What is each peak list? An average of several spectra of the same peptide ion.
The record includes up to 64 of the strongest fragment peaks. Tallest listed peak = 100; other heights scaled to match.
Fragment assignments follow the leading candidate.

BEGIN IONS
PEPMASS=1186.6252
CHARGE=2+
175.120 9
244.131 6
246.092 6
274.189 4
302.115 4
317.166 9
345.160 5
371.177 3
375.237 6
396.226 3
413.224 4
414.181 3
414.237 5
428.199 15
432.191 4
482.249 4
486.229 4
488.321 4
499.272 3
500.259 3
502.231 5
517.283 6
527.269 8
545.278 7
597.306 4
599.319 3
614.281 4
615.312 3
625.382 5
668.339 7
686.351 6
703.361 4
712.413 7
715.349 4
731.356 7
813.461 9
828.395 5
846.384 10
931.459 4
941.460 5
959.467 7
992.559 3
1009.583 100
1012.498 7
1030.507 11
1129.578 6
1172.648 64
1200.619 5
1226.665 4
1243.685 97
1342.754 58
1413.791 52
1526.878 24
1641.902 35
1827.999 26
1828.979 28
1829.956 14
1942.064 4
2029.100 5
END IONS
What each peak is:
ion	m/z
y9	1009.583
y11	1243.685
y10	1172.648
y12	1342.754
y13	1413.791
y15	1641.902
y16 13C	1828.979
y16	1827.999
y14	1526.878
y16 13C2	1829.956
b10	1030.507
b8	846.384
a4	317.166
y1	175.120
y7	813.461
b6-H2O	527.269
b9	959.467
b6	545.278
b7	731.356
b10-H2O	1012.498
y6	712.413
b3	246.092
y3	375.237
int. GVS	244.131
a6	517.283
b11	1129.578
b4	345.160
int. SLWD	502.231
y5	625.382
b12	1200.619
b9-H2O	941.460
b5	432.191
y4	488.321
a7	703.361
y11-NH3	1226.665
y2	274.189
int. WD	302.115
b5-H2O	414.181
y9-NH3	992.559
Interpretation: MGGVSLWDLAVAYPVTSHLTVR (confidence 99%)
Modified residues: none
Calculated monoisotopic mass: 2371.2358 Da
Bond coverage: 18 of 21
Protein match: Vitamin B12 transporter BtuB (btuB, P06129)
Position in protein: 561-582
Protein's organism: Escherichia coli

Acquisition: The sample was obtained from Escherichia coli. Fragmentation method: HCD.